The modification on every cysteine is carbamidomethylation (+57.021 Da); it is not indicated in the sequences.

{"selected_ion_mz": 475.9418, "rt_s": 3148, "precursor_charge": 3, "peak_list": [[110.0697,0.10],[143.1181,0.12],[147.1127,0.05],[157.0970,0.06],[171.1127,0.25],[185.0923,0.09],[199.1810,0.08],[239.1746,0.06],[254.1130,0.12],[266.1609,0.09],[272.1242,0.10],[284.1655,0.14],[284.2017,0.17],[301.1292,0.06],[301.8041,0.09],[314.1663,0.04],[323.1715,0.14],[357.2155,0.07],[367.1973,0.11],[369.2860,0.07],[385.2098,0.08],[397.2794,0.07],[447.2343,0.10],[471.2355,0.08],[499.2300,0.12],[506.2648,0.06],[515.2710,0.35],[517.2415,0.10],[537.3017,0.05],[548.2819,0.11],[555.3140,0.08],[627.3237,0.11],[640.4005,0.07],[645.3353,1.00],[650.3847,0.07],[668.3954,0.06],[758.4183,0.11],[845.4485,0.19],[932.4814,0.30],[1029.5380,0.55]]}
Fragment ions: 147.11 y1+ | 447.23 y3+ | 548.28 y4+ | 645.34 y5+ | 323.17 y5++ | 758.42 y6+ | 845.45 y7+ | 932.48 y8+ | 1029.54 y9+ | 515.27 y9++ | 171.11 b2+ | 397.28 b4+ | 668.40 b7+ | 266.16 y2-H2O+ | 627.32 y5-H2O+ | 314.17 y5-H2O++ | 506.26 y9-H2O++ | 650.38 b7-H2O+ | 143.12 a2+ | 369.29 a4+ | 640.40 a7+ | 157.10 PS-CO internal | 185.09 PS internal | 254.11 PSS-H2O internal | 272.12 PSS internal | 301.13 YH internal | 385.21 LPSS internal | 499.23 PTYH internal | 110.07 Imm-H
Assignment: IGILPSSLPTYHK
ID confidence: near certain
Calculated monoisotopic mass: 1424.8028 Da; Precursor error: +0.6 ppm; Share of listed intensity explained: 82%; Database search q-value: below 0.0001; Source protein: non-specific serine/threonine protein kinase (SMACR_03134, A0A8S9A0L4); Residues: 459-471

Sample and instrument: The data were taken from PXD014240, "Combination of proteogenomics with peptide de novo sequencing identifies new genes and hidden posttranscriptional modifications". The sample was sourced from Sordaria macrospora. Sample details: strain: R19027 (wild type); genotype: wild type; genome: PRJNA391581; material: mycelium; time: 7 days; medium: BMM liquid medium; method: trypsin digestion, pH 8. Digestion enzyme: trypsin.